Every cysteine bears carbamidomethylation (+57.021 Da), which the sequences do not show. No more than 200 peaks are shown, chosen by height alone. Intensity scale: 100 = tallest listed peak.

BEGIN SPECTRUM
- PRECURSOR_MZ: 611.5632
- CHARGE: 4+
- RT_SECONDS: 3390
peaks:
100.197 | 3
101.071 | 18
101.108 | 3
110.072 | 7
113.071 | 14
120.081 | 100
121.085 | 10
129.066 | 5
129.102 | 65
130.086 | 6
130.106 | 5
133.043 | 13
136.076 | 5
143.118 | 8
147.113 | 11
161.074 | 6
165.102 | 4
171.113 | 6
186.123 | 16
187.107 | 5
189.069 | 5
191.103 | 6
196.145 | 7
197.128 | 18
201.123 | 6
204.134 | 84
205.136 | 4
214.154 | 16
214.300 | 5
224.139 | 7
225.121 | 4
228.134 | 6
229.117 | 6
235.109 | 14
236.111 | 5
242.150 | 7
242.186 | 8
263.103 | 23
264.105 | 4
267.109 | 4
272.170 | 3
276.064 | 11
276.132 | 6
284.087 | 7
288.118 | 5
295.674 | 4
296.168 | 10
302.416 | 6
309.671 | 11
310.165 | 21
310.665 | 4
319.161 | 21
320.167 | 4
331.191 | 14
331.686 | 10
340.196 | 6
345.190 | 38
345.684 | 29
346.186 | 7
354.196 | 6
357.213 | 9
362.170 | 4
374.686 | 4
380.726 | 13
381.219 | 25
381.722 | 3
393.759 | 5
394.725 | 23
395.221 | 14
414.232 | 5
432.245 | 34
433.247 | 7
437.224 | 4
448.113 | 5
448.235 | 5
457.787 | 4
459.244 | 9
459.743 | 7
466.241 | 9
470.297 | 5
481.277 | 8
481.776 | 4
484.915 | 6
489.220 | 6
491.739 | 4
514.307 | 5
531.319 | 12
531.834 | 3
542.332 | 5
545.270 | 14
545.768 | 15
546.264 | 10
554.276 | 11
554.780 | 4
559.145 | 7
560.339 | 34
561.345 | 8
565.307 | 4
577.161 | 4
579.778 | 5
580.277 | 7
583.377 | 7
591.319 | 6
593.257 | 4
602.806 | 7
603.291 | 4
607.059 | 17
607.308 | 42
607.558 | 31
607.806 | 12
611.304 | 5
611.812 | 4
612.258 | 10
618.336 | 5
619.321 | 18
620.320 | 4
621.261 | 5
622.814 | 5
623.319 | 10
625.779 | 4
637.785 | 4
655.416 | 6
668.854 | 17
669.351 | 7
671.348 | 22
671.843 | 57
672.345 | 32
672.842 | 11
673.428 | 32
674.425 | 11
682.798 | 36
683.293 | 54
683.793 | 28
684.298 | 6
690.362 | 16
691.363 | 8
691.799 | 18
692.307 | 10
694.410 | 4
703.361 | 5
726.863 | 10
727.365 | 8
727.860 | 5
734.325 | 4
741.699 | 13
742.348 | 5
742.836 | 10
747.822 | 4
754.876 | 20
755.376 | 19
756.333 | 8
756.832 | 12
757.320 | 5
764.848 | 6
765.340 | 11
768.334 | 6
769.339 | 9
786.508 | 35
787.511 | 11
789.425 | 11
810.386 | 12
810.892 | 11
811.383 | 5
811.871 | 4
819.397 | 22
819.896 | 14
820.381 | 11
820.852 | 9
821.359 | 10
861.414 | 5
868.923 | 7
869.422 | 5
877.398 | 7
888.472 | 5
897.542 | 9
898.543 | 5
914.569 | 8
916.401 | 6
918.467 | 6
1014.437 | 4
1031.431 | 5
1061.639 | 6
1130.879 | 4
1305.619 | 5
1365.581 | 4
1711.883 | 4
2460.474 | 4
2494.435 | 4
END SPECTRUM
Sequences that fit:
1. QLKEHAVEGDCDFQLLKLDGK: 99%
Molecular formula: C106H171N29O35S | Mass error: +1.0 ppm | Share of listed intensity explained: 70% | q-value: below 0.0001 | Source protein: Alpha-2-HS-glycoprotein (AHSG, P02765) | Location: 104-124 | Organism: Homo sapiens | Neutral mass: 2442.224 Da | Order not shown by the fragments: Q1-L2, K3-A6, G9-D10, C11-D12
What each peak is:
  147.113 y1 +K
  204.134 y2 +G
  319.161 y3 +D
  432.245 y4 +L
  560.339 y5 +K
  673.428 y6 +L
  786.508 y7 +L
  393.759 y7 2+
  914.569 y8 +Q
  457.787 y8 2+
  1061.639 y9 +F
  531.319 y9 2+
  668.854 y11 2+ +CD
  754.876 y13 2+ +GD
  819.397 y14 2+ +E
  868.923 y15 2+ +V
  242.150 b2 +QL
  354.196 b6 2+
  554.276 b10 2+
  691.799 b12 2+ +CD
  765.340 b13 2+ +F
  129.102 y1-H2O
  130.086 y1-NH3
  186.123 y2-H2O
  187.107 y2-NH3
  414.232 y4-H2O
  542.332 y5-H2O
  655.416 y6-H2O
  897.542 y8-NH3
  810.386 y14-H2O 2+
  224.139 b2-H2O
  225.121 b2-NH3
  481.277 b4-H2O
  618.336 b5-H2O
  619.321 b5-NH3
  309.671 b5-H2O 2+
  310.165 b5-NH3 2+
  690.362 b6-NH3
  345.190 b6-H2O 2+
  345.684 b6-NH3 2+
  789.425 b7-NH3
  394.725 b7-H2O 2+
  395.221 b7-NH3 2+
  918.467 b8-NH3
  459.244 b8-H2O 2+
  545.270 b10-H2O 2+
  545.768 b10-NH3 2+
  625.779 b11-NH3 2+
  1365.581 b12-NH3
  682.798 b12-H2O 2+
  683.293 b12-NH3 2+
  756.333 b13-H2O 2+
  756.832 b13-NH3 2+
  820.852 b14-NH3 2+
  877.398 b15-NH3 2+
  101.071 a1
  214.154 a2
  607.059 parent-H2O 4+
  607.308 parent-NH3 4+
  143.118 int. AV-CO
  171.113 int. AV
  201.123 int. VE-CO
  229.117 int. VE
  235.109 int. DF-CO
  242.186 int. LK
  263.103 int. DF
  267.109 int. EH
  276.064 int. DC
  276.132 int. FQ
  357.213 int. KLD
  448.113 int. GDCD
  466.241 int. KEHA
  470.297 int. LKLD
  101.108 immonium K
  110.072 immonium H
  120.081 immonium F
  133.043 immonium C(cam)
  121.085 immonium F M+1
  130.106 y1-H2O M+1
  205.136 y2 M+1
  236.111 int. DF-CO M+1
  264.105 int. DF M+1
  310.665 b5-NH3 2+ M+1
  320.167 y3 M+1
  346.186 b6-NH3 2+ M+1
  433.247 y4 M+1
  459.743 b8-H2O 2+ M+1
  554.780 b10 2+ M+1
  561.345 y5 M+1
  607.558 parent-NH3 4+ M+1
  607.806 parent-NH3 4+ M+2
  620.320 b5-NH3 M+1
  669.351 y11 2+ M+1
  683.793 b12-NH3 2+ M+1
  684.298 b12-NH3 2+ M+2
  691.363 b6-NH3 M+1
  692.307 b12 2+ M+1
  755.376 y13 2+ M+1
  787.511 y7 M+1
  810.892 y14-H2O 2+ M+1
  819.896 y14 2+ M+1
  821.359 b14-NH3 2+ M+1
  869.422 y15 2+ M+1
  898.543 y8-NH3 M+1

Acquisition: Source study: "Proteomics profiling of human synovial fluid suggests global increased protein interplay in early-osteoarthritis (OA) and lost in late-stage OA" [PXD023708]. Biological source: Homo sapiens. Sample details: material: synovial fluid; clinical group: knee osteoarthritis. Proteins were cut into peptides with trypsin. Instrument: Q Exactive HF-X, HCD.